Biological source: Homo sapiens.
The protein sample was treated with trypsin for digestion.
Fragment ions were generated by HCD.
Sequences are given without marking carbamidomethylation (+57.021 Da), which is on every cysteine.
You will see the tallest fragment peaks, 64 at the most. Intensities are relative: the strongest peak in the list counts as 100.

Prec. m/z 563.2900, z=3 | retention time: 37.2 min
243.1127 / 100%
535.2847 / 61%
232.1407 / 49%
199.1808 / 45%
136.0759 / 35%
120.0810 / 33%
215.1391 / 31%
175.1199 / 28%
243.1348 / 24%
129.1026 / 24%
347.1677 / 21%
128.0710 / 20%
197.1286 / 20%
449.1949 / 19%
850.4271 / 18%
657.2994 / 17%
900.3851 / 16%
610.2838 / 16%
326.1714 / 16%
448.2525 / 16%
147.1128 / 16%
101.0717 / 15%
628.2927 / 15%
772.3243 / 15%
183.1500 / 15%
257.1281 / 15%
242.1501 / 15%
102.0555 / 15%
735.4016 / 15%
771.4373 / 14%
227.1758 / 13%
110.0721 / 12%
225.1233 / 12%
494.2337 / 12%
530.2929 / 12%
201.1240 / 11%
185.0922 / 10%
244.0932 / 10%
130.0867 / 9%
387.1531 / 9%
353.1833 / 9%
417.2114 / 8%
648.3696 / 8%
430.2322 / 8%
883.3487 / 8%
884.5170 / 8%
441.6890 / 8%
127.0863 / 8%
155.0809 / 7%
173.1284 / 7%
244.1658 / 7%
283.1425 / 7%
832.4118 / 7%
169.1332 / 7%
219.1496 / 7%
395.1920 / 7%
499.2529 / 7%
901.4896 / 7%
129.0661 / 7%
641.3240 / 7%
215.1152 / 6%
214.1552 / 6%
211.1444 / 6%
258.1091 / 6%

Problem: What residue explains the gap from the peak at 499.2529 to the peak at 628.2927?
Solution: Between the peaks lies a gap of 129.0398, matching glutamate (E), for which the residue mass is 129.0426.

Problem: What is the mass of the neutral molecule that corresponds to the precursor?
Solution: A neutral mass of 1686.848 Da follows from (m/z − 1.00728) × 3.

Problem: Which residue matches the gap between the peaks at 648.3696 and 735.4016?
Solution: The two peaks differ by 87.0320; this matches serine (S), residue mass 87.0320.

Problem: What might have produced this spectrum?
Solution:
1. QIQEEPLDSLSSSVR: very high

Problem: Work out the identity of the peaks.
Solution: y1+ +R (175.1199); y4+ +SSV (448.2525); y5+ +S (535.2847); y6+ +L (648.3696); y7+ +S (735.4016); y8+ +D (850.4271); b2+ +QI (242.1501); b4+ +QE (499.2529); b5+ +E (628.2927); y8-H2O+ (832.4118); b2-NH3+ (225.1233); b3-NH3+ (353.1833); b5-H2O+ (610.2838); a1+ (101.0717); a2+ (214.1552); internal-PLD (326.1714); internal-QEE (387.1531); immonium E (102.0555)

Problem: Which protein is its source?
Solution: Maestro heat-like repeat-containing protein family member 7 (MROH7, Q68CQ1), residues 465 to 479.

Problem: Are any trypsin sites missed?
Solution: No missed sites.

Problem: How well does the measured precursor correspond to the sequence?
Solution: theoretical_mz=563.2881; error=+3.4 ppm.

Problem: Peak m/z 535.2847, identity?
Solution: The peak at m/z 535.2847 belongs to y5+, i.e. the last 5 residues (SSSVR), charge 1+.